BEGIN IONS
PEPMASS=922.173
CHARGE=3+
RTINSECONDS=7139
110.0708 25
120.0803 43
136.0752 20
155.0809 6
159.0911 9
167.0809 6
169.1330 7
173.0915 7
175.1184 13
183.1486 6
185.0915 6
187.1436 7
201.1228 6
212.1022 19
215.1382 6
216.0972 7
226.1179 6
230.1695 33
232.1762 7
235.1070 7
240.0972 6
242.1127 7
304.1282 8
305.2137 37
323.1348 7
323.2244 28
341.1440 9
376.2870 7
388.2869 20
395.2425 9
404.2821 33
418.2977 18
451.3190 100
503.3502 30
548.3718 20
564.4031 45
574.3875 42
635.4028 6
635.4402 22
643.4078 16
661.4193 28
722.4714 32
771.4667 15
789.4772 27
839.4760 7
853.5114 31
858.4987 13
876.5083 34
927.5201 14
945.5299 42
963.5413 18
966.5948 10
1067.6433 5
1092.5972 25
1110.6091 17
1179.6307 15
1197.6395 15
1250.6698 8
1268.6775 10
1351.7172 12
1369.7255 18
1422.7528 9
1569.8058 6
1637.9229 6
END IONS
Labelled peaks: {"y1 +K[TMTpro]": 451.3190, "y2 +L": 564.4031, "y3 +A": 635.4402, "y4 +S": 722.4714, "y5 +M": 853.5114, "y6 +I": 966.5948, "y7 +T": 1067.6433, "b1 +[TMTpro]-V": 404.2821, "b2 +V": 503.3502, "b3 +A": 574.3875, "b4 +S": 661.4193, "b5 +Q": 789.4772, "b6 +S": 876.5083, "b7 +S": 963.5413, "b8 +F": 1110.6091, "b9 +S": 1197.6395, "b10 +A": 1268.6775, "b11 +T": 1369.7255, "b13 +AE": 1569.8058, "b4-18": 643.4078, "b5-18": 771.4667, "b6-18": 858.4987, "b7-18": 945.5299, "b8-18": 1092.5972, "b9-18": 1179.6307, "b10-18": 1250.6698, "b11-18": 1351.7172, "b12-18": 1422.7528, "a1": 376.2870, "int(AT-18)": 155.0809, "int(AT)": 173.0915, "int(TI-28)": 187.1436, "int(TI)": 215.1382, "int(SQ)": 216.0972, "int(SF)": 235.1070, "Imm-F": 120.0803, "tag ion": 305.2137}
Assignment: [TMTpro]-VVASQSSFSATAEQTIMSALK[TMTpro]
Confidence in the match: near certain, 99%
Calculated monoisotopic mass: 2763.4974 Da
Intensity explained: 71%
Protein: Conserved oligomeric Golgi complex subunit 5 (Cog5, Q8C0L8)
Measured neutral mass: 2763.497 Da
Residues whose order the peaks leave open: A12-E13

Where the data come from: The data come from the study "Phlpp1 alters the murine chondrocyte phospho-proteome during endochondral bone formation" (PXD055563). Sample from Mus musculus. The sample: material: chondrocytes; extract: total protein (unenriched); fraction: 01. enzyme=trypsin. Acquisition was done on Orbitrap Fusion Lumos.